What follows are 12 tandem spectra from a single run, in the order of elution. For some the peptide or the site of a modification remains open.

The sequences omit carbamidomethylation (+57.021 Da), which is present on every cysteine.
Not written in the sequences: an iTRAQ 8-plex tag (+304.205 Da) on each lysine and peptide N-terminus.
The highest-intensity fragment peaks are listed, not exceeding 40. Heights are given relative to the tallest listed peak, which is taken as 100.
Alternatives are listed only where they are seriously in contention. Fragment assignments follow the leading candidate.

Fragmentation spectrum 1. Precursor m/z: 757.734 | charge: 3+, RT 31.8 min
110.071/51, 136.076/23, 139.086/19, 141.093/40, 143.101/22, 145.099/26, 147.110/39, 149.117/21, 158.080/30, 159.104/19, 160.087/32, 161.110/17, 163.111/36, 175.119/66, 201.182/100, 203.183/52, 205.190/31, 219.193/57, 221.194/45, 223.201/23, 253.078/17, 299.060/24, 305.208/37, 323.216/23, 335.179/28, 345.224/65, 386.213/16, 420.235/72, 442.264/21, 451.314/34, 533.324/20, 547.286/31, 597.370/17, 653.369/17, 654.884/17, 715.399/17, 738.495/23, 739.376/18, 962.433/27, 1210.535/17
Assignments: 175.119 y1 +R; 345.224 y3 +GI; 547.286 y5 +SD; 962.433 y8 +HYD; 420.235 b1 +D; 533.324 b2 +L; 597.370 b5++ +LKN[Deamidated]; 654.884 b6++ +D; 110.071 H immonium; 136.076 Y immonium
Top candidate: DLLKN[Deamidated]DHYDSDGIR picked at isotope +1, medium, 65%
Observed mass: 2270.180 Da (M+1 peak)

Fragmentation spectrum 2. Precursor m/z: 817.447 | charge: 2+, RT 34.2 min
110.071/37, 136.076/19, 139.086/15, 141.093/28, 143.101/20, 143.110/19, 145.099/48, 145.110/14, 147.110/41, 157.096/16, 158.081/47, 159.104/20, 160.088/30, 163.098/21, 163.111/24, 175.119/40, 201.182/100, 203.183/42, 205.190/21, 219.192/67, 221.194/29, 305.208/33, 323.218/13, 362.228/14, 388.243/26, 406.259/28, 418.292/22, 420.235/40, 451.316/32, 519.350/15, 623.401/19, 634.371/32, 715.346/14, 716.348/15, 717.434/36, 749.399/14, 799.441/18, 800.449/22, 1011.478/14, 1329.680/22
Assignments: 451.316 y1 +K; 623.401 y3 +AT; 406.259 b1 +T; 519.350 b2 +L; 634.371 b3 +N[Deamidated]; 749.399 b4 +D; 1011.478 b6 +FD
Top candidate: TLN[Deamidated]DFDATK, medium, 75%
Observed mass: 1632.879 Da

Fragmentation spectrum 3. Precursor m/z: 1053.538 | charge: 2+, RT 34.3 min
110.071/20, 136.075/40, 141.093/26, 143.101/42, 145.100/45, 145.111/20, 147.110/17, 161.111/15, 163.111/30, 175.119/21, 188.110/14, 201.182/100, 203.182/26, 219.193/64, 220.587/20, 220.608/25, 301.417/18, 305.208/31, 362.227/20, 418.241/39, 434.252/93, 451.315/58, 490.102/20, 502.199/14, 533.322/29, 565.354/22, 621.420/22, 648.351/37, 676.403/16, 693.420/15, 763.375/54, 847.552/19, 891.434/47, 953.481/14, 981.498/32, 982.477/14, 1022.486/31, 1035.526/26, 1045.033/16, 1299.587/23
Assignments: 451.315 y1 +K; 565.354 y2 +N; 693.420 y3 +Q; 434.252 b1 +E; 533.322 b2 +V; 648.351 b3 +D; 763.375 b4 +D; 891.434 b5 +Q; 1022.486 b6 +M; 1299.587 b8 +YN; 676.403 y3-NH3; 136.075 Y immonium
Top candidate: EVDDQMYNIQNK picked at isotope +1, high, 98%
Bonds covered: 10 of 11
Protein's organism: Penaeus vannamei
Observed mass: 2105.061 Da (M+1 peak)
Order not fixed by the main ion series: Y7-N8

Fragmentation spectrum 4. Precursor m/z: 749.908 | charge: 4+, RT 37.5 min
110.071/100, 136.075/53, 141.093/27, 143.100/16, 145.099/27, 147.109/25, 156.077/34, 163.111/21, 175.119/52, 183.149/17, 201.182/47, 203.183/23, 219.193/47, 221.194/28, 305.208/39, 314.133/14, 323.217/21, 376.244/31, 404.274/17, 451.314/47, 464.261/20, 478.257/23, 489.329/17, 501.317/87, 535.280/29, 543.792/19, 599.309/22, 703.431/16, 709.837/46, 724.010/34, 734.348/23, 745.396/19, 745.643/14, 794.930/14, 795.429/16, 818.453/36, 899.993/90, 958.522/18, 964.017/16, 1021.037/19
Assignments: 175.119 y1 +R; 958.522 y8; 745.396 y12++; 794.930 y13++ +V; 899.993 y15++ +PI; 964.017 y16++ +Q; 1021.037 y17++ +N; 376.244 b1 +A; 489.329 b2 +L; 703.431 b4 +VD; 818.453 b5 +D; 478.257 b6++ +H; 535.280 b7++ +N; 599.309 b8++ +Q; 110.071 H immonium; 795.429 y13++ M+1
Top candidate: ALVDDHNQPIVNNFRPPQPLNHR picked at isotope +1, high, 99%
Bonds covered: 11 of 22
Protein's organism: Penaeus vannamei
Observed mass: 2995.603 Da (M+1 peak)
Order not fixed by the main ion series: V3-D4, P9-I10, N12-R15, P16-H22

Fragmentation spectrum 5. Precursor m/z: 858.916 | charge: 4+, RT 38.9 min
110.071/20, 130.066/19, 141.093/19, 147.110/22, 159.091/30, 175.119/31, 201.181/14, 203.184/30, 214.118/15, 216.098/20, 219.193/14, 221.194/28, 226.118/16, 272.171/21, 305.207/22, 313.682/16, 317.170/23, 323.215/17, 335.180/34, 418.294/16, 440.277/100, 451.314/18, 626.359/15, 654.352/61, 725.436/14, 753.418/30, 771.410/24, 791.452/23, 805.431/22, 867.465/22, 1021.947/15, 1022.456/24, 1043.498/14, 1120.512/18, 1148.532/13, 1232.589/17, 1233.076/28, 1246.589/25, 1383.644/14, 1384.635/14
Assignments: 175.119 y1 +R; 272.171 y2 +P; 771.410 y8; 1246.589 y12; 1383.644 y13 +H; 1021.947 y18++; 1148.532 y21++ +GPV; 1232.589 y23++ +PA; 654.352 b2 +YW; 753.418 b3 +V; 867.465 b4 +N; 440.277 a1; 626.359 a2; 725.436 a3; 214.118 int(VN); 216.098 int(NT); 226.118 int(PAG); 110.071 H immonium; 159.091 W immonium; 1022.456 y18++ M+1
Top candidate: YWVNTPAGPVWDTQEHSEQMSGGNLAPR picked at isotope +1, fairly high, 90%
Bonds covered: 11 of 27
Protein's organism: Penaeus vannamei
Observed mass: 3431.635 Da (M+1 peak)
Order not fixed by the main ion series: Y1-W2, P6-A7, G8-V10, W11-E15, S17-M20, S21-A26

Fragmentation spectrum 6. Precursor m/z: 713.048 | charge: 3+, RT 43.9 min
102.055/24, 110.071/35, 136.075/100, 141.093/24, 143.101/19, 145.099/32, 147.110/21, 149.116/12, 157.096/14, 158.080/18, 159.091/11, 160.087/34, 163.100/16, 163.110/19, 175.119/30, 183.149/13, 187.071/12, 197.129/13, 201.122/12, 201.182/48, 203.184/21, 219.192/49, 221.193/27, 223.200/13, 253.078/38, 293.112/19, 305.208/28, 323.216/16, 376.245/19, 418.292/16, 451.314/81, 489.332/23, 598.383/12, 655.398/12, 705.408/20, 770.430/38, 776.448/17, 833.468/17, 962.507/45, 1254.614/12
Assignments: 451.314 y1 +K; 598.383 y2 +F; 655.398 y3 +G; 770.430 y4 +N[Deamidated]; 376.245 b1 +A; 489.332 b2 +L; 705.408 b4 +SE; 776.448 b5 +A; 833.468 b6 +G; 962.507 b7 +E; 1254.614 b9 +YE; 102.055 E immonium; 136.075 Y immonium
Top candidate: ALSEAGEYELN[Deamidated]GFK, fairly high, 90%
Bonds covered: 11 of 13
Protein's organism: Penaeus vannamei
Observed mass: 2136.122 Da
Order not fixed by the main ion series: S3-E4, Y8-E9

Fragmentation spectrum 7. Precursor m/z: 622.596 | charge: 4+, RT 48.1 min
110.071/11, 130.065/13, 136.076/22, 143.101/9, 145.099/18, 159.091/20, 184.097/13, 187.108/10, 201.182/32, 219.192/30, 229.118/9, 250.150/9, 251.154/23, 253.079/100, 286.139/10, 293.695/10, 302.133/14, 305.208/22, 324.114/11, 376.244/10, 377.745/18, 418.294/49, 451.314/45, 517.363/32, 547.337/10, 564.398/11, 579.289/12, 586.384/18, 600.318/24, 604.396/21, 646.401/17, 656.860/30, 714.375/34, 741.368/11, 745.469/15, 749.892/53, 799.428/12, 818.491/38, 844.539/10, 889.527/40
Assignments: 451.314 y1 +K; 377.745 y3++ +FR; 600.318 y7++; 656.860 y8++ +L; 714.375 y9++ +D; 749.892 y10++ +A; 799.428 y11++ +V; 418.294 b1 +I; 517.363 b2 +V; 604.396 b3 +S; 818.491 b5 +VD; 889.527 b6 +A; 586.384 b3-H2O; 187.108 int(VS); 229.118 int(DL); 286.139 int(VDA); 302.133 int(SVD)
Top candidate: IVSVDAVADLSNEDFRK picked at isotope +1, high, 99%
Bonds covered: 11 of 16
Observed mass: 2486.355 Da (M+1 peak)
Order not fixed by the main ion series: V4-D5, S11-D14, F15-R16

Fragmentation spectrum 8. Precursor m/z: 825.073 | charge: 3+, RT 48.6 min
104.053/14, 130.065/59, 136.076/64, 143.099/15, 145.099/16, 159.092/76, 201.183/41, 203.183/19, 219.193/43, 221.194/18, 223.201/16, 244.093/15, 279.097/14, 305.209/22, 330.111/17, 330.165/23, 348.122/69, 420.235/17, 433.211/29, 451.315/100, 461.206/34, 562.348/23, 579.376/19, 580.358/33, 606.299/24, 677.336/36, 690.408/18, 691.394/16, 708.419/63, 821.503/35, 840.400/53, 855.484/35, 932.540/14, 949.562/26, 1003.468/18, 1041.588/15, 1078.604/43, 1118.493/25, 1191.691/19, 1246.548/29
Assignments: 451.315 y1 +K; 580.358 y2 +E; 708.419 y3 +Q; 855.484 y4 +F; 1041.588 y6 +SV; 420.235 b1 +D; 606.299 b3 +AD; 677.336 b4 +A; 840.400 b5 +Y; 1003.468 b6 +Y; 1118.493 b7 +N[Deamidated]; 1246.548 b8 +Q; 562.348 y2-H2O; 690.408 y3-H2O; 691.394 y3-NH3; 244.093 int(N[Deamidated]Q); 279.097 int(YN[Deamidated]); 136.076 Y immonium; 159.092 W immonium; 305.209 tag ion
Top candidate: DADAYYN[Deamidated]QWSVFQEK, fairly high, 90%
Bonds covered: 12 of 14
Observed mass: 2472.197 Da
Order not fixed by the main ion series: A2-D3, S10-V11

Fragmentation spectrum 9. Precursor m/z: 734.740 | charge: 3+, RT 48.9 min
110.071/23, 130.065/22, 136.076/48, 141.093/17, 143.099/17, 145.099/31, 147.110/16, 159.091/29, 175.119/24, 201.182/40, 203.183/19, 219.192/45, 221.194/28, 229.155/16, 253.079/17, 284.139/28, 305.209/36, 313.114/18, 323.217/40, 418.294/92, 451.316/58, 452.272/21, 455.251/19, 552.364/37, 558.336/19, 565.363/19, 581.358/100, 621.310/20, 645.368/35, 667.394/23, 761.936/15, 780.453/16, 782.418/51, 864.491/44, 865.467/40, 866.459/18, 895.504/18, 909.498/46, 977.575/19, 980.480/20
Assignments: 451.316 y1 +K; 552.364 y2 +T; 667.394 y3 +D; 782.418 y4 +D; 895.504 y5 +I; 418.294 b1 +I; 581.358 b2 +Y; 864.491 b4 +PW; 977.575 b5 +I; 284.139 int(PW); 136.076 Y immonium; 159.091 W immonium; 305.209 tag ion
Top candidate: IYPWINSQIDDTK picked at isotope +1, fairly high, 95%
Bonds covered: 9 of 12
Observed mass: 2201.198 Da (M+1 peak)
Order not fixed by the main ion series: P3-W4, N6-Q8

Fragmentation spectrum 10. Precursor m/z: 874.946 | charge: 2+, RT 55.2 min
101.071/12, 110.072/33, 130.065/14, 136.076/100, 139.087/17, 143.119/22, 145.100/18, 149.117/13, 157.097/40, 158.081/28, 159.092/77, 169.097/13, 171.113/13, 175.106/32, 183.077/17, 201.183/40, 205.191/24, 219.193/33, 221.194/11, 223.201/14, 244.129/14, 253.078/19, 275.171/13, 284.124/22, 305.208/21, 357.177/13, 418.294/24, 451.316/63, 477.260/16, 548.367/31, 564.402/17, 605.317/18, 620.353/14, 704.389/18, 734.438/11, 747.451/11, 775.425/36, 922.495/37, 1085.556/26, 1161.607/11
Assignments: 418.294 b1 +L; 747.451 b4 +SLE; 1161.607 b8-H2O; 101.071 Q immonium; 136.076 Y immonium
Top candidate: LSLETDESYQLF, very low, 35%
Observed mass: 1747.877 Da

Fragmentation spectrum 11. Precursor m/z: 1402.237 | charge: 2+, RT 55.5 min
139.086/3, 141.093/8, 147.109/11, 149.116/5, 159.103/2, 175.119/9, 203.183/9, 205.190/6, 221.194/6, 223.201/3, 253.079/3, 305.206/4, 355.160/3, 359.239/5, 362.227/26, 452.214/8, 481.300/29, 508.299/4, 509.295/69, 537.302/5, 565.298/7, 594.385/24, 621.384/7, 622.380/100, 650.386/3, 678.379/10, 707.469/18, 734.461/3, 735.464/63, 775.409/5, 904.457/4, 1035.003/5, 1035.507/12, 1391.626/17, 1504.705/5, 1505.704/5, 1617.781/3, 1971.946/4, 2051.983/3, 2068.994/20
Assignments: 175.119 y1 +R; 359.239 y3 +AI; 775.409 y6 +TWE; 904.457 y7 +E; 1391.626 y11; 1504.705 y12 +L; 1617.781 y13 +I; 1971.946 y16 +PEQ; 2068.994 y17 +P; 1035.003 y17++; 509.295 b2 +GF; 622.380 b3 +L; 735.464 b4 +L; 2051.983 y17-NH3; 481.300 a2; 594.385 a3; 707.469 a4; 355.160 int(PEQ); 452.214 int(PPEQ); 565.298 int(PPEQI); 678.379 int(PPEQIL); 1035.507 y17++ M+1; 1505.704 y12 M+1
Top candidate: GFLLPPEQILPTCEETWEAIR, high, 99%
Bonds covered: 11 of 20
Protein's organism: Penaeus vannamei
Observed mass: 2802.459 Da
Order not fixed by the main ion series: G1-F2, P6-Q8, P11-E14, T16-E18, A19-I20

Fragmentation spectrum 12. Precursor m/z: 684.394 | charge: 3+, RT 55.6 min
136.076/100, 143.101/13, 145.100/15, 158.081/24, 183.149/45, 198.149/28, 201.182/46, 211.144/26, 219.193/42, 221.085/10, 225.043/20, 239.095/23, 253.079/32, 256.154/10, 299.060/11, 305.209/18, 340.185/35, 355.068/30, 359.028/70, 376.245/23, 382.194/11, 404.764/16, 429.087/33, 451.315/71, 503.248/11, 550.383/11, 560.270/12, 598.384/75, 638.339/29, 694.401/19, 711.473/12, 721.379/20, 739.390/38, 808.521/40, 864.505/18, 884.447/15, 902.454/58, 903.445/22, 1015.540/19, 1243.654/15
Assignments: 451.315 y1 +K; 598.384 y2 +F; 711.473 y3 +I; 808.521 y4 +P; 404.764 y4++; 376.245 b1 +A; 638.339 b3 +FN[Deamidated]; 739.390 b4 +T; 902.454 b5 +Y; 1015.540 b6 +I; 1243.654 b8 +LD; 721.379 b4-H2O; 884.447 b5-H2O; 183.149 int(PI-CO); 211.144 int(PI); 136.076 Y immonium; 305.209 tag ion
Top candidate: AFN[Deamidated]TYILDPIFK, high, 98%
Bonds covered: 9 of 11
Observed mass: 2050.160 Da
Order not fixed by the main ion series: F2-N3, L7-D8

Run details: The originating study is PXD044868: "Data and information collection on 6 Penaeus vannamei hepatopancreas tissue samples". Organism(s): Penaeus vannamei. Protease for the digest: trypsin. Instrument for these spectra: Q Exactive HF.